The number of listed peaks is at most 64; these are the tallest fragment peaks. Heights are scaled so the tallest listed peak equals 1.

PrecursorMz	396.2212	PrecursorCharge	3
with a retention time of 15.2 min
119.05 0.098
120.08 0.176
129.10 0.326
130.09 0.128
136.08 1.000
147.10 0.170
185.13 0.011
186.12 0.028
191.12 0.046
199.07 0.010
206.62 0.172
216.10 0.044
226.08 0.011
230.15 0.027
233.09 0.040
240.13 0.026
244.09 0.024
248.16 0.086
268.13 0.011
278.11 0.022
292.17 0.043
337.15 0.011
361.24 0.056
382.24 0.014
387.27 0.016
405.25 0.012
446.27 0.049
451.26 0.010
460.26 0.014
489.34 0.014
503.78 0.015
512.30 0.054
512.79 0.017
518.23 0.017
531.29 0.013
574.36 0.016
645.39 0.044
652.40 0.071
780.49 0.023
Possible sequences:
1) YNEKYKLTK (99%)
Modifications: none
Error: +2.0 ppm
Explained intensity: 69%
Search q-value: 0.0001
Protein match: DNA-directed RNA polymerase subunit Rpo1C (rpo1C, Q8U0M5)
Location: 33-41
Protein's organism: Pyrococcus furiosus
Order not shown by the fragments: T8-K9
Interpreted peaks: 129.10 y(1)-H2O, 130.09 y(1)-NH3, 136.08 Y immonium, 216.10 int. NE-CO, 226.08 int. NE-H2O, 230.15 y(2)-H2O, 244.09 int. NE, 248.16 y(2), 268.13 b(4)^2, 278.11 b(2), 292.17 int. KY, 361.24 y(3), 382.24 y(6)-NH3^2, 405.25 int. YKL, 446.27 y(7)-H2O^2, 489.34 y(4), 503.78 y(8)-NH3^2, 512.30 y(8)^2, 518.23 b(4)-NH3, 652.40 y(5), 780.49 y(6)

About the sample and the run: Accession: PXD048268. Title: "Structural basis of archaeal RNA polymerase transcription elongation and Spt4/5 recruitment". In terms of species, the sample is from Pyrococcus furiosus. Experimental condition: material: His-tag affinity eluate from cell lysate; genotype: His-tagged rpoD (RNA polymerase subunit D); treatment: pulldown bait: His-tagged RNA polymerase; time: 12 hours growth; medium: half-strength SME with yeast extract, peptone, pyruvate; setting: 95 °C, anaerobic. The digest was prepared with trypsin. Acquired on Q Exactive HF.